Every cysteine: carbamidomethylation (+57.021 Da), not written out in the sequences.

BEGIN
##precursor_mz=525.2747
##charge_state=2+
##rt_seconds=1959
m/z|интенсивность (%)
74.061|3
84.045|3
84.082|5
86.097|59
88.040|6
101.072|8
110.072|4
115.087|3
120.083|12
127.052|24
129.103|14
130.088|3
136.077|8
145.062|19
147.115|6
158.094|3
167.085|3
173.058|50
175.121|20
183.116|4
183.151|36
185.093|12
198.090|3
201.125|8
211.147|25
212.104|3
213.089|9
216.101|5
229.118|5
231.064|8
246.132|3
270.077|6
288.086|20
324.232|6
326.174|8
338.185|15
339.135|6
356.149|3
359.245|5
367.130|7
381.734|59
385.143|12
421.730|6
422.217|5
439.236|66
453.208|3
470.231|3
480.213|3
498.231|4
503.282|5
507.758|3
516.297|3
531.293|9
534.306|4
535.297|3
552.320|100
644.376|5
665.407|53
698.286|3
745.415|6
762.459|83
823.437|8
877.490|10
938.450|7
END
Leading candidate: GDDPLLTYR
Reliability: secure, 99%
Modifications: none; Chemical formula: C46H72N12O16; Monoisotopic mass: 1048.5189 Da; Cleavages seen: 7 of 8; Source protein: Prelamin-A/C (LMNA, P02545); Location: 474-482; Taxon: Homo sapiens; Peptide ends: one end was not made by the enzyme; Residues the ladder does not order: G1-D2
Assignments: 175.12 y_1 +R; 338.19 y_2 +Y; 439.24 y_3 +T; 552.32 y_4 +L; 665.41 y_5 +L; 762.46 y_6 +P; 381.73 y_6(2+); 877.49 y_7 +D; 173.06 b_2 +GD; 288.09 b_3 +D; 385.14 b_4 +P; 158.09 y_1-NH3; 534.31 y_4-H2O; 535.30 y_4-NH3; 270.08 b_3-H2O; 367.13 b_4-H2O; 480.21 b_5-H2O; 145.06 a_2; 183.15 internal PL-CO; 185.09 internal DP-CO; 211.15 internal PL; 213.09 internal DP; 231.06 internal DD; 324.23 internal PLL; 326.17 internal DPL; 74.06 imm. T; 86.10 imm. L/I; 88.04 imm. D; 136.08 imm. Y

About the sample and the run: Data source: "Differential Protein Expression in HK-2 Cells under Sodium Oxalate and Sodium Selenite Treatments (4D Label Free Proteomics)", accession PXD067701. The sample comes from Homo sapiens. Sample details: strain: HK-2; material: cells; treatment: sodium oxalate. The protein sample was treated with trypsin for digestion. Acquisition details: instrument Q Exactive, fragmentation HCD.